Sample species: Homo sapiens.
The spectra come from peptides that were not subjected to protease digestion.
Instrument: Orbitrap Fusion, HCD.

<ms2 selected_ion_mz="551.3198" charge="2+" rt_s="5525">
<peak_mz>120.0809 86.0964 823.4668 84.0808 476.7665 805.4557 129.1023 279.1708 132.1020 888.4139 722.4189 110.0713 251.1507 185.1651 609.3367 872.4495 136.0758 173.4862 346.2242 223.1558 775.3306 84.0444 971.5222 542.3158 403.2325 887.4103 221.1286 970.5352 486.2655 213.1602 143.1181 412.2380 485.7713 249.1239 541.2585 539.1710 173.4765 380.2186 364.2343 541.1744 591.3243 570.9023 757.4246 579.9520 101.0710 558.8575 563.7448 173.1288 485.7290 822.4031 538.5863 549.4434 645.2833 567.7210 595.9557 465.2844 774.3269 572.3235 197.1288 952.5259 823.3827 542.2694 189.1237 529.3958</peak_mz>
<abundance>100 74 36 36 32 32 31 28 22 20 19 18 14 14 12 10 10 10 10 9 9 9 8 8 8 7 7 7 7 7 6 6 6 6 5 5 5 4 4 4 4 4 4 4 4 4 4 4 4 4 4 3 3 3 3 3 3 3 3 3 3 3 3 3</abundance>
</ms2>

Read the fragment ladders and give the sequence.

The uncharged mass of the precursor at m/z 551.3198 (2+) is 1100.625 Da.

y series, read from the C-terminus, starting from water plus a proton (19.018):
y1 132.1020: +113.0842 = L/I
y2 279.1708: +147.0688 = F
y3 380.2186: +101.0478 = T
Last y -> MH+ (whole peptide): 721.41 = a gap, not read here

From a start of one proton (1.007), the b ions read from the N-terminal end:
b2 251.1507: +250.1434 = maybe H + L/I; order not shown
b3 364.2343: +113.0836 = L/I
b4 465.2844: +101.0501 = T
b6 609.3367: +144.0523 = maybe G + S; order not shown
b7 722.4189: +113.0822 = L/I
b8 823.4668: +101.0479 = T
b9 970.5352: +147.0684 = F
Mass difference, last b ion to MH+ minus H2O: 113.09 = L/I

So far the sequence reads [250.1434 Da]LT[144.0523 Da]LTFL, with masses in place of the unread parts. Each L may be isoleucine.

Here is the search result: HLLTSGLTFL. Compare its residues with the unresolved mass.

HL weighs 250.143, for the gap of 250.1434.
SG weighs 144.053, for the gap of 144.0523.
Its calculated mass is 1100.623 Da, and the precursor gives 1100.625.

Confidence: 0.99
Assignments: imm L/I (86.0964), imm H (110.0713), imm F (120.0809), y1 (132.1020), internal TF-CO (221.1286), a2 (223.1558), internal TF (249.1239), b2 (251.1507), y2 (279.1708), b3-H2O (346.2242), b3 (364.2343), y3 (380.2186), b8-H2O^2 (403.2325), b8^2 (412.2380), b4 (465.2844), b9-H2O^2 (476.7665), b9^2 (485.7713), p-H2O^2 (542.3158), b6-H2O (591.3243), b6 (609.3367), b7 (722.4189), b8-H2O (805.4557), b8 (823.4668), b9-H2O (952.5259), b9 (970.5352)